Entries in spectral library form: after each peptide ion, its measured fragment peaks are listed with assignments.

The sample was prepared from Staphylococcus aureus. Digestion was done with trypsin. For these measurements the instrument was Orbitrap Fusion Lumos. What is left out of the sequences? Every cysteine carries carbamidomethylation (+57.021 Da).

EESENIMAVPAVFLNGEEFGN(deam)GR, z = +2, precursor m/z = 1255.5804
175.119 (rel. int. 1) [y1];
217.082 (rel. int. 1) [ES internal];
228.135 (rel. int. 1) [NI internal];
232.140 (rel. int. 14) [y2];
244.093 (rel. int. 1) [EN internal];
259.093 (rel. int. 1) [b2];
328.114 (rel. int. 1) [b3-H2O];
329.156 (rel. int. 1) [y3-H2O];
331.125 (rel. int. 4) [SEN internal];
347.167 (rel. int. 1) [y3];
404.190 (rel. int. 1) [y4];
444.211 (rel. int. 1) [SENI internal];
457.159 (rel. int. 1) [b4-H2O];
551.261 (rel. int. 3) [y5];
555.241 (rel. int. 1);
571.201 (rel. int. 2) [b5-H2O];
572.189 (rel. int. 1) [b5-NH3];
573.257 (rel. int. 1);
589.212 (rel. int. 2) [b5];
657.274 (rel. int. 1);
680.307 (rel. int. 2) [y6];
684.286 (rel. int. 5) [b6-H2O];
685.279 (rel. int. 3);
702.297 (rel. int. 3) [b6];
866.365 (rel. int. 3) [y8];
887.353 (rel. int. 1) [b8-NH3];
904.377 (rel. int. 1) [b8];
963.395 (rel. int. 1);
980.409 (rel. int. 2) [y9];
1093.494 (rel. int. 2) [y10];
1240.565 (rel. int. 9) [y11];
1276.583 (rel. int. 4);
1339.633 (rel. int. 2) [y12];
1410.636 (rel. int. 1);
1489.696 (rel. int. 4);
1507.722 (rel. int. 100) [y14];
1606.788 (rel. int. 12) [y15];
1677.823 (rel. int. 12) [y16];
1679.843 (rel. int. 2);
1808.870 (rel. int. 15) [y17]
Match confidence: 99%